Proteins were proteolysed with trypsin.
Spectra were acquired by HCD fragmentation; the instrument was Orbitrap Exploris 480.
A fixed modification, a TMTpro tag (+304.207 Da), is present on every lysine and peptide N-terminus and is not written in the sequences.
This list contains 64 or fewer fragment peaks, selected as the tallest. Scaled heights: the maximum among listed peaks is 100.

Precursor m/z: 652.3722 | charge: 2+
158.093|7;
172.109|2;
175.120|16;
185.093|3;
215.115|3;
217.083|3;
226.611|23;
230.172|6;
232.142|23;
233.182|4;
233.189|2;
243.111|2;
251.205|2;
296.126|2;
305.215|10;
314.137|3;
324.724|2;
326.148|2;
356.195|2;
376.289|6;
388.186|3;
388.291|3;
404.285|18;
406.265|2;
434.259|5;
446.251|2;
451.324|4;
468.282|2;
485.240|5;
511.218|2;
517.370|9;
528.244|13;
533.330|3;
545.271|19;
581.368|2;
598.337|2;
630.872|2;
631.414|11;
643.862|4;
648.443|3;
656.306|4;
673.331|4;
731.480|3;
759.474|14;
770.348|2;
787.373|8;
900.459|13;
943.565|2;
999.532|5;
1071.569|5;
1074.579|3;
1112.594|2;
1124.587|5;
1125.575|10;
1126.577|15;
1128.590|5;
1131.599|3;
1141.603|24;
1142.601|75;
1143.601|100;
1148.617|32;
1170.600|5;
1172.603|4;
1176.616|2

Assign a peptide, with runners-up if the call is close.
{"VLNQPSEGR": "confident, 99%"}

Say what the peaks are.
* 175.120 = y1
* 232.142 = y2
* 545.271 = y5
* 673.331 = y6
* 787.373 = y7
* 900.459 = y8
* 404.285 = b1
* 517.370 = b2
* 631.414 = b3
* 759.474 = b4
* 943.565 = b6
* 158.093 = y1-NH3
* 215.115 = y2-NH3
* 528.244 = y5-NH3
* 656.306 = y6-NH3
* 770.348 = y7-NH3
* 1112.594 = b8-NH3
* 376.289 = a1
* 731.480 = a4
* 643.862 = prec-NH3 2+
* 296.126 = internal PSE-H2O
* 314.137 = internal PSE
* 356.195 = internal LNQ
* 305.215 = intact tag

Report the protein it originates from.
Dendrin (Ddn, Q80TS7), residues 519 to 527.

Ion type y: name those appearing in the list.
y1, y2, y5, y6, y7 and y8.

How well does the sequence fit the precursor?
The calculated m/z is 652.3681, so the error is +6.3 ppm.

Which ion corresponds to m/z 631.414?
You are looking at b3 at m/z 631.414, which corresponds to the first 3 residues (VLN), charge 1+.